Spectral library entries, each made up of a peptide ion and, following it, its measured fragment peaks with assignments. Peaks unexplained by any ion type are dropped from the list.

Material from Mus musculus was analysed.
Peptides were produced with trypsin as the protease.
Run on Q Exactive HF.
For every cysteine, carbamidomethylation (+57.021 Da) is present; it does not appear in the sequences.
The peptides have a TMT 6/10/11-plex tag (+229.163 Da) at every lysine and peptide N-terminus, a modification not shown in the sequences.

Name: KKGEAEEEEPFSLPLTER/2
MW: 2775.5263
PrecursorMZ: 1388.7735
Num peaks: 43
112.087 7 imm(R-NH3)
158.093 7 y1-NH3
175.119 57 y1
183.149 9 internal-LP-CO
211.145 10 internal-LP
230.170 100 whole tag
231.098 8 internal-TE
304.162 7 y2
312.192 9 internal-PLT
388.183 7 y3-NH3
405.210 8 y3
559.434 14 a1
587.430 29 b1
598.320 20 y5-NH3
615.347 48 y5
728.431 13 y6
815.464 11 y7
859.485 31 b9++
908.010 10 b10++
916.693 12 a2
944.691 14 b2
981.546 10 b11++
1001.709 7 b3
1016.056 16 b12-H2O++
1025.060 9 b12++
1059.585 70 y9
1072.595 7 b13-H2O++
1102.756 11 a4
1130.752 19 b4
1188.627 17 y10
1201.787 6 b5
1317.669 10 y11
1330.830 10 b6
1379.764 8 parent-H2O++
1446.708 9 y12
1459.875 10 b7
1588.916 12 b8
1646.796 10 y14
1647.793 11 y14 13C
1689.962 7 a9
1717.962 14 b9
1832.843 6 y16
1833.857 8 y16 13C
Estimated confidence: firm, 99%

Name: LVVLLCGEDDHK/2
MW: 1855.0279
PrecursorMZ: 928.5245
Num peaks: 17
110.072 17 imm(H)
230.171 100 whole tag
315.260 18 a1
343.255 38 b1
376.276 32 y1
414.328 7 a2
442.323 35 b2
513.336 33 y2
513.397 3 a3
541.392 28 b3
626.483 2 a4
628.363 7 y3
654.477 17 b4
743.389 3 y4
767.560 5 b5
1089.484 3 y7
1202.575 3 y8
Estimated confidence: firm, 99%

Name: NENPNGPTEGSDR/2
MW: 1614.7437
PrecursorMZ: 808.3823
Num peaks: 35
112.087 14 imm(R-NH3)
155.082 4 internal-GP
158.093 16 y1-NH3
175.119 99 y1
212.103 11 internal-NP
230.171 90 whole tag
273.120 7 y2-NH3
290.146 4 y2
316.219 20 a1
344.213 63 b1
417.173 11 y4-NH3
434.200 55 y4
445.262 41 a2
473.256 62 b2
559.304 27 a3
563.245 9 y5
570.271 13 b3-NH3
587.300 100 b3
684.350 9 b4
761.346 16 y7
770.400 7 a5
798.396 26 b5
799.868 18 parent-NH3++
801.335 7 y8-NH3
818.364 26 y8
855.424 20 b6
915.380 14 y9-NH3
932.407 11 y9
1011.447 7 y10-H2O
1012.437 12 y10-NH3
1029.463 61 y10
1126.483 15 y11-NH3
1143.507 28 y11
1255.528 4 y12-NH3
1272.543 9 y12
Estimated confidence: firm, 99%

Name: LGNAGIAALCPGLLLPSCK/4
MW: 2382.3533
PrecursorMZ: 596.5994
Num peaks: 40
133.043 18 imm(C(cam))
155.082 27 internal-PG
157.097 6 internal-PS-CO
185.092 5 internal-PS
199.181 3 internal-LL-CO
211.145 2 internal-LP
227.176 2 internal-LL
230.171 30 whole tag
256.166 2 internal-IAA
268.166 32 internal-PGL
274.122 3 internal-LC
315.112 19 internal-CPG
315.259 3 a1
343.255 6 b1
360.700 16 y4++
376.276 19 y1
381.250 13 internal-PGLL
400.277 3 b2
428.196 7 internal-LCPG
486.325 2 a3
494.335 3 internal-PGLLL
514.320 25 b3
536.308 26 y2
557.362 6 a4
585.357 16 b4
605.330 4 y3-H2O
614.385 4 a5
623.340 36 y3
642.379 100 b5
702.382 6 y4-H2O
720.393 86 y4
727.467 12 a6
755.463 29 b6
826.501 23 b7
833.475 11 y5
897.538 36 b8
946.562 3 y6
1010.623 16 b9
1142.656 3 a10
1170.650 9 b10
Estimated confidence: firm, 99%